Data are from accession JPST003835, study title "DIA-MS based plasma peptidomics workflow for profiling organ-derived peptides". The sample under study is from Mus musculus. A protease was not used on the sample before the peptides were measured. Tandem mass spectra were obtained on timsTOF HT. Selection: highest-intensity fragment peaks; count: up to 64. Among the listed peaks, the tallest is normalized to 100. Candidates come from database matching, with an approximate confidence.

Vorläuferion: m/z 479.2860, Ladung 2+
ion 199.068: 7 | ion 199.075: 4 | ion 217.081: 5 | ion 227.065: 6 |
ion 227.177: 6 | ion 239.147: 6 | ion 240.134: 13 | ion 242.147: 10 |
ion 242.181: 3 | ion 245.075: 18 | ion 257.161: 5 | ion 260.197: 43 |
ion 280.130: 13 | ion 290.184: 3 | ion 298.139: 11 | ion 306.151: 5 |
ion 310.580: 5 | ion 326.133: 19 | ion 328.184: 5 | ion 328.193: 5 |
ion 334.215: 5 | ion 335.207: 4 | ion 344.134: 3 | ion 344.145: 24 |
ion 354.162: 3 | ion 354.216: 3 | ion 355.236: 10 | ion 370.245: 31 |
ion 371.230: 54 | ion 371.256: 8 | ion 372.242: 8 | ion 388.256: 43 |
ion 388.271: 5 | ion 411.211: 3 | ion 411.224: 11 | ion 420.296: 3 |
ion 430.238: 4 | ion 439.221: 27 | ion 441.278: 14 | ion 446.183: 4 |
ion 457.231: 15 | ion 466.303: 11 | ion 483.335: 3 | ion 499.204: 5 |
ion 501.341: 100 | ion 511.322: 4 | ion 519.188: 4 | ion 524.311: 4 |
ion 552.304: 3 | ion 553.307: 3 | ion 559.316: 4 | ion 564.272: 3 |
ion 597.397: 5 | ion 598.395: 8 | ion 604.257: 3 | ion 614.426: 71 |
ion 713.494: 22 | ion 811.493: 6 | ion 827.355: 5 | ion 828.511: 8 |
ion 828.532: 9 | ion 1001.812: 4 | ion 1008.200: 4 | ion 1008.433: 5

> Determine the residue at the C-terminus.
Residue: leucine or isoleucine (L/I).

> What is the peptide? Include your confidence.
EDVLIQKL
Probability correct: 0.99

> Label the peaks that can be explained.
* 217.081 = a2
* 227.065 = b2-H2O
* 227.177 = int(LI)
* 245.075 = b2
* 257.161 = int(QK)
* 260.197 = y2
* 326.133 = b3-H2O
* 344.145 = b3
* 355.236 = int(LIQ)
* 370.245 = y3-H2O
* 371.230 = y3-NH3
* 388.256 = y3
* 439.221 = b4-H2O
* 457.231 = b4
* 501.341 = y4
* 552.304 = b5-H2O
* 597.397 = y5-NH3
* 614.426 = y5
* 713.494 = y6
* 811.493 = y7-NH3
* 828.511 = y7

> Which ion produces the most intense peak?
m/z 501.341 is labelled y4, which refers to the last 4 residues (IQKL), charge 1+.